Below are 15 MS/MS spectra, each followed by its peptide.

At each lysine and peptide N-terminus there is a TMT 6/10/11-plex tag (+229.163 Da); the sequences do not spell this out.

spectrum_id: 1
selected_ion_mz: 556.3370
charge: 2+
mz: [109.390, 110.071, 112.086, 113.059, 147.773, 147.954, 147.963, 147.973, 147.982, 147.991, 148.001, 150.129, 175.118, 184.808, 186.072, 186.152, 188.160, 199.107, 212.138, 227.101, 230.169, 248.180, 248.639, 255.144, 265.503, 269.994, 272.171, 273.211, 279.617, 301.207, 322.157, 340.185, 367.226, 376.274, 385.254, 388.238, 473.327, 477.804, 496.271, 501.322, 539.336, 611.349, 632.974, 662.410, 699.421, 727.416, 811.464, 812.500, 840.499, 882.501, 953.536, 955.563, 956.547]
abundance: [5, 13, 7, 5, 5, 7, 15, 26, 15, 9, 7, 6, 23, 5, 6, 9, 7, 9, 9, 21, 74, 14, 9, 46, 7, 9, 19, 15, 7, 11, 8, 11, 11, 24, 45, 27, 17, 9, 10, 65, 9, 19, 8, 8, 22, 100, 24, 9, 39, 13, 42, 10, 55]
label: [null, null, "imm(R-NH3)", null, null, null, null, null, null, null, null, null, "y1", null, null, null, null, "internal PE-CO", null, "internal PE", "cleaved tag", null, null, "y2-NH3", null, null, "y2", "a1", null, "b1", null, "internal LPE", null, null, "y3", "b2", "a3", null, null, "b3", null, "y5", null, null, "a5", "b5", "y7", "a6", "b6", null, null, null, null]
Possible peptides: {"ASLPELPR": "99%"}
Modified residues: only the fixed ones
Error: -0.5 ppm
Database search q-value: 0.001

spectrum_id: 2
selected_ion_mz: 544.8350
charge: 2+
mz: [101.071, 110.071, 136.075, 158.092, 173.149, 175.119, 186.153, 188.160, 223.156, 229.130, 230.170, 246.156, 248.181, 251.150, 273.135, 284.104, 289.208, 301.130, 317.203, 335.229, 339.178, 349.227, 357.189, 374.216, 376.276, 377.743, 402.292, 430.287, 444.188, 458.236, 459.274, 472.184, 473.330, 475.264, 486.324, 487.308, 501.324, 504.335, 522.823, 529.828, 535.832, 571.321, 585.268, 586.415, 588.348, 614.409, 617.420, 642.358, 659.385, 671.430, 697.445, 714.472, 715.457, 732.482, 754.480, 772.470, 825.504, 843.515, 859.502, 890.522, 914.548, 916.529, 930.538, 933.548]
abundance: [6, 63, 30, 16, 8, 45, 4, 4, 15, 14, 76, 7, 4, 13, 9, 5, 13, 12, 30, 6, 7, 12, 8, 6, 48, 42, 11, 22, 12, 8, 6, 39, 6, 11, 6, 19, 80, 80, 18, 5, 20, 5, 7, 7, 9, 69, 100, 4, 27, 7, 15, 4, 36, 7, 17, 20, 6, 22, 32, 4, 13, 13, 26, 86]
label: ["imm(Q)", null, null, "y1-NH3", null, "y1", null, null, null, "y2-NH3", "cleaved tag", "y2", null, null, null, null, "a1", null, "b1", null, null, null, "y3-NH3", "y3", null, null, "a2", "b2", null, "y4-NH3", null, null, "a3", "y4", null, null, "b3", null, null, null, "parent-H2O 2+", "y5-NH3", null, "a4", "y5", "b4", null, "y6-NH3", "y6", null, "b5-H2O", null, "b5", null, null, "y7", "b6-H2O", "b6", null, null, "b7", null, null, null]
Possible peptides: {"SIALTQAR": "99%"}
Modified residues: only the fixed ones
Error: +0.2 ppm
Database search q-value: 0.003
Species: Canis lupus

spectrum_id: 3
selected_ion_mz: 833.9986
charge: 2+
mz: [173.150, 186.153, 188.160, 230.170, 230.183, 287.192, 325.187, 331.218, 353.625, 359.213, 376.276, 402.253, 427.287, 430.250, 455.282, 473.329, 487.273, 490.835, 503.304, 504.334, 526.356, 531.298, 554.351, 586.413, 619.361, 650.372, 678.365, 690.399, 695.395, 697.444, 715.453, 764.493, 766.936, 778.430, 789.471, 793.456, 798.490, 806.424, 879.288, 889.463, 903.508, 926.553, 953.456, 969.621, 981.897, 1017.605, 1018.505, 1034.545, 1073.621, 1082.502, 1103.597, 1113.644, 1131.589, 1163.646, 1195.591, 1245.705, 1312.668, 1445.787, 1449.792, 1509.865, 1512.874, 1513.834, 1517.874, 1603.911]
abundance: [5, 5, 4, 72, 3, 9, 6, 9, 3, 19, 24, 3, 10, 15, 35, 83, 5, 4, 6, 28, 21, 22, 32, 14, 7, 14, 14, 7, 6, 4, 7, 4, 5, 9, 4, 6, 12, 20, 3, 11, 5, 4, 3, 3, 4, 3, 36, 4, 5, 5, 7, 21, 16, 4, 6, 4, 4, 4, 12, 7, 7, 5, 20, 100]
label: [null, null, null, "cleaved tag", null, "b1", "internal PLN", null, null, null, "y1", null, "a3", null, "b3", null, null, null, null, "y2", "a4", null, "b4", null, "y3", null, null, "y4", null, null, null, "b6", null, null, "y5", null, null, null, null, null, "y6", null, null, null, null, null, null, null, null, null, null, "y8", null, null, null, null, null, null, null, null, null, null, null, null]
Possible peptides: {"GPAVPLNVADQK": "99%"}
Modified residues: only the fixed ones
Error: +0.4 ppm
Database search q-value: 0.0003

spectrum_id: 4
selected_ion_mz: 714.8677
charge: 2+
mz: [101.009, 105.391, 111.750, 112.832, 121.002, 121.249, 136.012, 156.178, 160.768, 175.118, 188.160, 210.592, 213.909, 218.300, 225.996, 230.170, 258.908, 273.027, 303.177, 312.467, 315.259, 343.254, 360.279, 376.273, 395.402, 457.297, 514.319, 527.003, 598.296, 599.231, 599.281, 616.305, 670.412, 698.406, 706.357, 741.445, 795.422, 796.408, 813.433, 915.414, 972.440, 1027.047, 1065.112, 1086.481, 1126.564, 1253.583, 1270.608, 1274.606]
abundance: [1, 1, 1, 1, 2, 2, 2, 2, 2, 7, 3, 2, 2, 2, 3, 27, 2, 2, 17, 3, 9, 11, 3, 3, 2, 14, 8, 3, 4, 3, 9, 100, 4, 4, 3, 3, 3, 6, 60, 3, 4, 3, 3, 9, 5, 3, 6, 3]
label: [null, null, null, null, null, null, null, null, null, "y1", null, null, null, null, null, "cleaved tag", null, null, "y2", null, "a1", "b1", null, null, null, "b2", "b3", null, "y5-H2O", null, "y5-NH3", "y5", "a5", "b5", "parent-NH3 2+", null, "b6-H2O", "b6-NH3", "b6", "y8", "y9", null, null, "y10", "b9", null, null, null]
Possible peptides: {"LNGPSDPSEQR": "99%"}
Modified residues: only the fixed ones
Error: +0.1 ppm
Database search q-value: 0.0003
Species: Canis lupus

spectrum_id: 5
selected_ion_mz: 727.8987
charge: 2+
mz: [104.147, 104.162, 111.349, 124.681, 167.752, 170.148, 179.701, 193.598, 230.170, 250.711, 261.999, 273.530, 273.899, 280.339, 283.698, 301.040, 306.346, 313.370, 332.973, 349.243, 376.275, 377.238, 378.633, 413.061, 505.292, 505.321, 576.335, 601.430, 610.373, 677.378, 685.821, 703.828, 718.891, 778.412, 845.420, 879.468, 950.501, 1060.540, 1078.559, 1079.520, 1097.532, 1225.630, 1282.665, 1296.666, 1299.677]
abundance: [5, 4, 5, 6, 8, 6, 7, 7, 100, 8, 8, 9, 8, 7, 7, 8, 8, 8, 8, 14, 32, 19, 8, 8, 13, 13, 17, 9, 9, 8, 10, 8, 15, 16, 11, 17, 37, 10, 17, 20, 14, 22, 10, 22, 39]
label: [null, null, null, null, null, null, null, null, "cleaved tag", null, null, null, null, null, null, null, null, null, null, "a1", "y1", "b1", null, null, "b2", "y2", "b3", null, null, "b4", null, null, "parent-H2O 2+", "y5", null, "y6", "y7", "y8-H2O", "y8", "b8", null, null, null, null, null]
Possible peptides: {"FQATSGEEK": "99%"}
Modified residues: only the fixed ones
Error: +0.7 ppm
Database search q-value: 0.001
Species: Canis lupus

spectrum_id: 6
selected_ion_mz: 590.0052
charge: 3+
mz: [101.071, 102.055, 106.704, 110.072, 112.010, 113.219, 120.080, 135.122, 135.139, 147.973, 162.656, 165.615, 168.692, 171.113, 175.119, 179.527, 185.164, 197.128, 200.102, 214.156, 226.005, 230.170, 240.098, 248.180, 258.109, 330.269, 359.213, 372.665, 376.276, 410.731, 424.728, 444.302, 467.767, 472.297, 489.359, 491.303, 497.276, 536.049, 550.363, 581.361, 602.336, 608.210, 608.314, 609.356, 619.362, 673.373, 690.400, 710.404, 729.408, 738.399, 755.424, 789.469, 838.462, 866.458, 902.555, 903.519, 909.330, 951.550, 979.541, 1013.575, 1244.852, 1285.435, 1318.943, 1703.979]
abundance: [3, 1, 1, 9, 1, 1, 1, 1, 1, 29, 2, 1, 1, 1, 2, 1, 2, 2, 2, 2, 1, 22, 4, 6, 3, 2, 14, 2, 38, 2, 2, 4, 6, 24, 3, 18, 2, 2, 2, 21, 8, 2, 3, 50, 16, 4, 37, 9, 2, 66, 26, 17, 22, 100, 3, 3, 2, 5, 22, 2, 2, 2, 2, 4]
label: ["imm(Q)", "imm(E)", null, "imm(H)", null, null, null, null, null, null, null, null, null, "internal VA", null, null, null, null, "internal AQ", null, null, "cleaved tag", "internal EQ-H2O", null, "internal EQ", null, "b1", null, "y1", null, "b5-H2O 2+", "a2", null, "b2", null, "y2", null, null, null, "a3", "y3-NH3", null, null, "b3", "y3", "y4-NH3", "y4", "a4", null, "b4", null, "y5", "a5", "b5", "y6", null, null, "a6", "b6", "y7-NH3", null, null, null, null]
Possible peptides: {"ELHEQLVAQDK": "99%"}
Modified residues: only the fixed ones
Error: +0.3 ppm
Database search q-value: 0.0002
Species: Canis lupus

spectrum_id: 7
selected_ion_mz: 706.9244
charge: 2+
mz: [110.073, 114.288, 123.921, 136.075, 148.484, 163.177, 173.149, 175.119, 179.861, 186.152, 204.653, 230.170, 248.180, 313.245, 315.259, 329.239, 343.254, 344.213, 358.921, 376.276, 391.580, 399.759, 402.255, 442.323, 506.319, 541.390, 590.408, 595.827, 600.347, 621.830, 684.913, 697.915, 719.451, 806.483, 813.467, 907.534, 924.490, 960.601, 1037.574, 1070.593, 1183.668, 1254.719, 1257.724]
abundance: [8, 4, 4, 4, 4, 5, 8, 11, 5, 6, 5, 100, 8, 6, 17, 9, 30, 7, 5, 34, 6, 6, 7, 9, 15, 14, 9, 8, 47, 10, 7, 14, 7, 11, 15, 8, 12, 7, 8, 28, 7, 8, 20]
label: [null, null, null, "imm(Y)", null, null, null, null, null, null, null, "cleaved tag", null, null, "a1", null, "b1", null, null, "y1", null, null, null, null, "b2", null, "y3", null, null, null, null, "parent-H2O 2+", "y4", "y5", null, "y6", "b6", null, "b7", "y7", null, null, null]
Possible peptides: {"IYTSETIK": "99%"}
Modified residues: only the fixed ones
Error: +1.0 ppm
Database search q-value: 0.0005
Species: Canis lupus

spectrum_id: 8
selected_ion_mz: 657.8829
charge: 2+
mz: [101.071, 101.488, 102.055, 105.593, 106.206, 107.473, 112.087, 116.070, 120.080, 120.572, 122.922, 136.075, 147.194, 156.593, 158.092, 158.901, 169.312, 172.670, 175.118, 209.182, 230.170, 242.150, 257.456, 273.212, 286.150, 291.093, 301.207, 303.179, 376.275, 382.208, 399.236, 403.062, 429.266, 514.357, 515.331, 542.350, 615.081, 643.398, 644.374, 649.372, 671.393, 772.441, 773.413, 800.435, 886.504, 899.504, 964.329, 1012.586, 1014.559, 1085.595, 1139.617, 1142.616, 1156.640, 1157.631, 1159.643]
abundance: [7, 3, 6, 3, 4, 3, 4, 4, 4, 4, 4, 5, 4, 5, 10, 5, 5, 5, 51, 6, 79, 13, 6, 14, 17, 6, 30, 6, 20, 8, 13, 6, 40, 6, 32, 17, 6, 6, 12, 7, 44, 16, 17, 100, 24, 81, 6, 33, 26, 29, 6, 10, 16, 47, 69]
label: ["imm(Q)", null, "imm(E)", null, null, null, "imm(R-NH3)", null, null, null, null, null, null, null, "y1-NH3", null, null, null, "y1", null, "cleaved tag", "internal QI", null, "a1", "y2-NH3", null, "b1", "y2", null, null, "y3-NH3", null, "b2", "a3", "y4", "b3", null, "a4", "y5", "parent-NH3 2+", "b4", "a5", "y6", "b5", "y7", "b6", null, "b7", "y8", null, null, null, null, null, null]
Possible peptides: {"AQIEEVLQR": "99%"}
Modified residues: only the fixed ones
Error: +0.5 ppm
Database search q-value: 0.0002

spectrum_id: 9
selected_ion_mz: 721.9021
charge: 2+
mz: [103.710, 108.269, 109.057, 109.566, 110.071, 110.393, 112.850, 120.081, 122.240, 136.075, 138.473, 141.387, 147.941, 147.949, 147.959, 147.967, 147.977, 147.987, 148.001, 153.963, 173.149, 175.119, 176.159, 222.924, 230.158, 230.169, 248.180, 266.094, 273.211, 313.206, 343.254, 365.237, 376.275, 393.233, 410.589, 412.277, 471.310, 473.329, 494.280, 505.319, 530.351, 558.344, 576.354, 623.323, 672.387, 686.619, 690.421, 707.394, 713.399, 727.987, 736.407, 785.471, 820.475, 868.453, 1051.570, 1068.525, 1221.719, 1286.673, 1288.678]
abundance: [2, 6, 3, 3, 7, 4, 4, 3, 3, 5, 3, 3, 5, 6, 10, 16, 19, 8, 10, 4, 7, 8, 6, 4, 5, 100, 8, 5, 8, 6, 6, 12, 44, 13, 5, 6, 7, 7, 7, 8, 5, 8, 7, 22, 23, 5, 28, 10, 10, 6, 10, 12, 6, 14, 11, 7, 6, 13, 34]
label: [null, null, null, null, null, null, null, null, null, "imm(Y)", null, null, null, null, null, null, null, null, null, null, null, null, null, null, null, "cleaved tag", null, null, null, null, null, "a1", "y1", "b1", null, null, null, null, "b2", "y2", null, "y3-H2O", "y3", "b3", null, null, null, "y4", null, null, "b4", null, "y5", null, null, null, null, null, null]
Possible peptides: {"YTEIMAEK": "99%"}
Modified residues: only the fixed ones
Error: +0.3 ppm
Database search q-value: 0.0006
Species: Canis lupus

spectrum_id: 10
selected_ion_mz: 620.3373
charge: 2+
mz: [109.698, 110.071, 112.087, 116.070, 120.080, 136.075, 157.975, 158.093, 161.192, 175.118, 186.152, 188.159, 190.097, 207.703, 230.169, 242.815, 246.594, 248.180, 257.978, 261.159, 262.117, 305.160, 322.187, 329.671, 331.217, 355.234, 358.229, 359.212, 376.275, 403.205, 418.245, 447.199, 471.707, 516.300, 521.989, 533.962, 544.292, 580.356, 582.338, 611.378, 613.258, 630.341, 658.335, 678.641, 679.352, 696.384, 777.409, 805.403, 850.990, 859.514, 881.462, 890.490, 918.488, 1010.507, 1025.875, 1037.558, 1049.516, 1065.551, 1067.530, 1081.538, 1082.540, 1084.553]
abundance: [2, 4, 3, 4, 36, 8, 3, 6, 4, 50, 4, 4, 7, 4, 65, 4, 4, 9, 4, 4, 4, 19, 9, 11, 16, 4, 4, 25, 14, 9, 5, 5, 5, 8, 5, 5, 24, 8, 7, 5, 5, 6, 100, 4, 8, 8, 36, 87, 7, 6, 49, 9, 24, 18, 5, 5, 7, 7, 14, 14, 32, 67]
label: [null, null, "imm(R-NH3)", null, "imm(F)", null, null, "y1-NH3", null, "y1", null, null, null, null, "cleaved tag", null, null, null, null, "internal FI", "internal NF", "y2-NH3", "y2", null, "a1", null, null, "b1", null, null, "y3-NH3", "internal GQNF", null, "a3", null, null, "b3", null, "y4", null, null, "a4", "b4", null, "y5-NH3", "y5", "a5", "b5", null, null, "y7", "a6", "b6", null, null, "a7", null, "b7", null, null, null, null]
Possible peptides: {"EGQNFIFR": "99%"}
Modified residues: only the fixed ones
Error: -0.8 ppm
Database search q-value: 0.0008
Species: Canis lupus

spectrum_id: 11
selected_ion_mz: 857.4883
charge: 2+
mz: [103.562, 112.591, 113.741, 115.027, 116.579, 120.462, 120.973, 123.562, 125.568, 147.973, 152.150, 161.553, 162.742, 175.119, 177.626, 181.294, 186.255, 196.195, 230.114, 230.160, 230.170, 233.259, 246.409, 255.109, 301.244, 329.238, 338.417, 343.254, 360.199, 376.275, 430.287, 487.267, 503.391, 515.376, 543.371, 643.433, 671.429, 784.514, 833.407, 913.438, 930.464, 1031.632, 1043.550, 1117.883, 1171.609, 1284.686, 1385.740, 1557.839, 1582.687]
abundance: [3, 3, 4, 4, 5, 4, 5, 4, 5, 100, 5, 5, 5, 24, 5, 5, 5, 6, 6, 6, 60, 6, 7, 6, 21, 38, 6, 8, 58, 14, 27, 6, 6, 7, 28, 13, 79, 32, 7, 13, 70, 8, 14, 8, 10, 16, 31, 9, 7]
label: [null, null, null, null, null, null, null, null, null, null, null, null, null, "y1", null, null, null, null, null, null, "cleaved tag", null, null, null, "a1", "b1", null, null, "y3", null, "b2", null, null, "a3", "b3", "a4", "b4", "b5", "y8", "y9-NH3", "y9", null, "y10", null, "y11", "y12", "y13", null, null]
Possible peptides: {"VTLQIPASSLDANR": "99%"}
Modified residues: only the fixed ones
Error: -0.2 ppm
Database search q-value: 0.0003

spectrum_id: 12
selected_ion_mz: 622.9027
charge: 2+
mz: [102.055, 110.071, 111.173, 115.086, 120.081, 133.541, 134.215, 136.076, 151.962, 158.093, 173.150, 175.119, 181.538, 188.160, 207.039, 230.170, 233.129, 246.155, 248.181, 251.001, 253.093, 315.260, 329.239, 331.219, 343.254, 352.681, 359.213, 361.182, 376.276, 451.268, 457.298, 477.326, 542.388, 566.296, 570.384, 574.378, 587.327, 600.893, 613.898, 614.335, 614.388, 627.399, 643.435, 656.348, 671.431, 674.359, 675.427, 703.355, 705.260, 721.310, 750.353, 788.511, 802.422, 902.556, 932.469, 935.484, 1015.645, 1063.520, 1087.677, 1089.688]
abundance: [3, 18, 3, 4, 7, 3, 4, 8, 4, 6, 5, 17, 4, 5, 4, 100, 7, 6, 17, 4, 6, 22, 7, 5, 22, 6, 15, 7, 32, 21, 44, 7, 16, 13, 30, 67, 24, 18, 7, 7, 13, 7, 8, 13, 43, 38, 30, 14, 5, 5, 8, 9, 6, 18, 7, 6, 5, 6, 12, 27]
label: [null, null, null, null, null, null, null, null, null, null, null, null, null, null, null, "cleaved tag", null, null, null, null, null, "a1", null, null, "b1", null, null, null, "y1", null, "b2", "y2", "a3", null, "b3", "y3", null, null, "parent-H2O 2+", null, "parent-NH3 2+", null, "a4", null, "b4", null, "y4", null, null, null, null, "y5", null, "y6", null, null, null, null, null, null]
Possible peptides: {"LNITPTK": "99%"}
Modified residues: only the fixed ones
Error: +0.2 ppm
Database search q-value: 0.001
Species: Canis lupus

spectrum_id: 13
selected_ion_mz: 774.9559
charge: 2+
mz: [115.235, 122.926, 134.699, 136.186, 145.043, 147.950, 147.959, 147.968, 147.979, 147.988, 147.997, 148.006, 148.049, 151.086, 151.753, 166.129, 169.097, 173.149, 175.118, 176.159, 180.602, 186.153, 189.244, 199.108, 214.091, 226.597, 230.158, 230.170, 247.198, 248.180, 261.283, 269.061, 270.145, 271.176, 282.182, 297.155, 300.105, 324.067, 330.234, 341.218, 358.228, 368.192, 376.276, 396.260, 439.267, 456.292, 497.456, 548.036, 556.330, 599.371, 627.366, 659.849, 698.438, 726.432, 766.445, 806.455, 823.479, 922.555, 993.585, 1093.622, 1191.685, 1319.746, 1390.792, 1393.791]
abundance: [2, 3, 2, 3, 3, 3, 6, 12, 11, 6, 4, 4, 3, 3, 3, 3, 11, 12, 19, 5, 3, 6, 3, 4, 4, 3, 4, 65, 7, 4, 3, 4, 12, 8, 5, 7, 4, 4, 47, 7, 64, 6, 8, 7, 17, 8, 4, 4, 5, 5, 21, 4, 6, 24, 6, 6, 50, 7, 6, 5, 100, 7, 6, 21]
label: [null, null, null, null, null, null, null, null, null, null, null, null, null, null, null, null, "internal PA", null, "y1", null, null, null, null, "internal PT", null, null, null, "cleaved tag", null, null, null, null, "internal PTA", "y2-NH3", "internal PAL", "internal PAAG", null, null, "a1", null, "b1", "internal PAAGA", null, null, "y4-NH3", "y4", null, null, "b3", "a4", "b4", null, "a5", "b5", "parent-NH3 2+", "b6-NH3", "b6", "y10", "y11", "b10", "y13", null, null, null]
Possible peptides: {"QPTAVPAAGAPALR": "99%"}
Modified residues: only the fixed ones
Error: -0.9 ppm
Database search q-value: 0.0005
Species: Canis lupus

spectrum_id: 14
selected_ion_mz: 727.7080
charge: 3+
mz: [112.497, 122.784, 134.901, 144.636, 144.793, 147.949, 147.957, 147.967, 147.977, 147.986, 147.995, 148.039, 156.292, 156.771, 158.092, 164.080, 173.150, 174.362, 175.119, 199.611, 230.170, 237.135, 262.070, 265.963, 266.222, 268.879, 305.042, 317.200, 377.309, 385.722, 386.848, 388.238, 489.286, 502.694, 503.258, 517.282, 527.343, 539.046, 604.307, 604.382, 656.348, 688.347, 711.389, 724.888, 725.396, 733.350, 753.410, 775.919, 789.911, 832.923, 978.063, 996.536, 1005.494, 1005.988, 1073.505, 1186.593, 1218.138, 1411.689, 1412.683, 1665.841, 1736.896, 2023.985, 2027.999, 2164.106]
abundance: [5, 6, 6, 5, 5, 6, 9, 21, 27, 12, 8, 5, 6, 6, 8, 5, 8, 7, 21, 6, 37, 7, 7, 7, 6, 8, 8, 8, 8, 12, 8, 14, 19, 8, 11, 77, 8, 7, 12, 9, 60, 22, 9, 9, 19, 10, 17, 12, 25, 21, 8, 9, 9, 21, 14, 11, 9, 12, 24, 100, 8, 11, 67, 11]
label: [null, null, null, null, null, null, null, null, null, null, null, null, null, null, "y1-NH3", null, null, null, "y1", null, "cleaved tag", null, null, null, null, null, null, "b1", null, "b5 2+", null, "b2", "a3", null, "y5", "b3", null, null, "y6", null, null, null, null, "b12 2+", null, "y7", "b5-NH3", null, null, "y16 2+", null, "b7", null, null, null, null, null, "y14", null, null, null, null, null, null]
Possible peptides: {"SAEPRPELGPGQETGPSSR": "99%"}
Modified residues: only the fixed ones
Error: -0.1 ppm
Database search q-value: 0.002

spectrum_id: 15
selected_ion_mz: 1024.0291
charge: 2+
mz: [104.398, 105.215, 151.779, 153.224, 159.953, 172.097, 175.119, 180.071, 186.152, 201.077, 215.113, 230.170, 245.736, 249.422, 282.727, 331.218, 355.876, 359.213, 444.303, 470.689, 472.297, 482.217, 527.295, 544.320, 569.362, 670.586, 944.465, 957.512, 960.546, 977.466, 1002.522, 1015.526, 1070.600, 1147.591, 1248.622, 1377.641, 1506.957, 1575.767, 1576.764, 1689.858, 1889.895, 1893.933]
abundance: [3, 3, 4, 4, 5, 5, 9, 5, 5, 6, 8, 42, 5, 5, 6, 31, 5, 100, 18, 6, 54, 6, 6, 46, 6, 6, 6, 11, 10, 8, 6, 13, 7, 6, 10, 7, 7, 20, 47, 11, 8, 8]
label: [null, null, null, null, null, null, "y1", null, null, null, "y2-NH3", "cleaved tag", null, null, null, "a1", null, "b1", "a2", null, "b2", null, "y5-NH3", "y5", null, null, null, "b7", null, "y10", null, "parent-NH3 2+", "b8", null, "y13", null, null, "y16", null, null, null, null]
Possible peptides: {"ELPTETGLSSSGDQALGR": "99%"}
Modified residues: only the fixed ones
Error: +0.2 ppm
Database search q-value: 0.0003

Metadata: This sample is of Canis lupus familiaris origin. Time-resolved APEX2 proximity proteomics of ZO-1 in MDCK-II cells after a calcium switch, to follow how tight junction composition changes during belt assembly. Samples are compared with the calcium-depleted state (time zero) using TMT10plex labelling. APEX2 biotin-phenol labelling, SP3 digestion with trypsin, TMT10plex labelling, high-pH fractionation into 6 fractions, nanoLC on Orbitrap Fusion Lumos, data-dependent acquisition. Digestion: trypsin. Spectrometer: Orbitrap Fusion Lumos.